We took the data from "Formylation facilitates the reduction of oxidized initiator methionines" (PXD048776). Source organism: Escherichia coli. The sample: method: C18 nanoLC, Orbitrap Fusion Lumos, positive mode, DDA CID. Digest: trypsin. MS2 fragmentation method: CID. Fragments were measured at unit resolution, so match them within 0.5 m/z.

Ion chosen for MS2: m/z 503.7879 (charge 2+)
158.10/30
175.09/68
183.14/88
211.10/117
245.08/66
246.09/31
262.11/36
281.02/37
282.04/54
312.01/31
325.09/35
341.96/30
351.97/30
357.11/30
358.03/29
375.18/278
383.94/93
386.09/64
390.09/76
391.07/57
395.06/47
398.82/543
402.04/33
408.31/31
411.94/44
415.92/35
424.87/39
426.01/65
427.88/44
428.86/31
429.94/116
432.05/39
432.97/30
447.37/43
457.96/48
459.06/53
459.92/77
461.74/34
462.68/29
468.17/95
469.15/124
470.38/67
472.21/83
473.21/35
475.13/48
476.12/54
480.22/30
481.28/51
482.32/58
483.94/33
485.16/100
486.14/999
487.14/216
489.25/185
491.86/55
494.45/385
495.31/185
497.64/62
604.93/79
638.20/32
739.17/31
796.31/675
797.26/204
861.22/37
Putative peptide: PIPNLPEAR (highly likely)
Molecular formula: C45H75N13O13 | Explained intensity: 39% | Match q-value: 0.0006 | From protein: Ribonuclease I (rna, P21338) | Position in protein: 107-115 | Measured neutral mass: 1005.561 Da
Marked peaks: y1 +R at 175.09, y2 +A at 246.09, y3 +E at 375.18, y4 +P at 472.21, y7 +PNL at 796.31, y7 2+ at 398.82, b2 +PI at 211.10, y1-NH3 at 158.10, y3-H2O at 357.11, a2 at 183.14, precursor-H2O 2+ at 494.45, y4 isotope at 473.21, y7 isotope at 797.26